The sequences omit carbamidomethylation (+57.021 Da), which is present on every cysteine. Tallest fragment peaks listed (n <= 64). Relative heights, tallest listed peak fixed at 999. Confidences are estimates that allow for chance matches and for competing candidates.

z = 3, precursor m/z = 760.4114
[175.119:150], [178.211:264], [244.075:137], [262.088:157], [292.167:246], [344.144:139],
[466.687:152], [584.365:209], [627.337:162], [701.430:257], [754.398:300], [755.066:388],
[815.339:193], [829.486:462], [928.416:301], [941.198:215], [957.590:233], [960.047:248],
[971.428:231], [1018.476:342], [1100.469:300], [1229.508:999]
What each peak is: y6 701.430; y7 +Q 829.486; y8 +K 957.590; y10^2+ +PL 584.365; y17^2+ 960.047; b2 +CT 262.088; b7 815.339; b8 +L 928.416; b2-H2O 244.075; precursor-H2O^3+ 754.398
Peptide candidates:
- CTVTHTDLPSPLKQTISRPK [0.90]
Mods: only the fixed ones
Theoretical neutral mass: 2278.2104 Da
Precursor mass error: +0.9 ppm
Matched intensity: 41%
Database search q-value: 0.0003
Order taken from the database: C1-T2, T4-D7, P9-S10, P11-L12, T15-K20

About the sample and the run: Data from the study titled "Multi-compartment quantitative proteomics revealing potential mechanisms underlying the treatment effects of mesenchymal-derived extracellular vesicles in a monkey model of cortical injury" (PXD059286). The analysed material came from Macaca mulatta. Conditions of this sample: material: depleted plasma; health: cortical injury of primary motor cortex; time: 14 days after injury (before second infusion). enzyme=trypsin. The mass spectrometer used was Orbitrap Fusion Lumos, with HCD as the fragmentation method.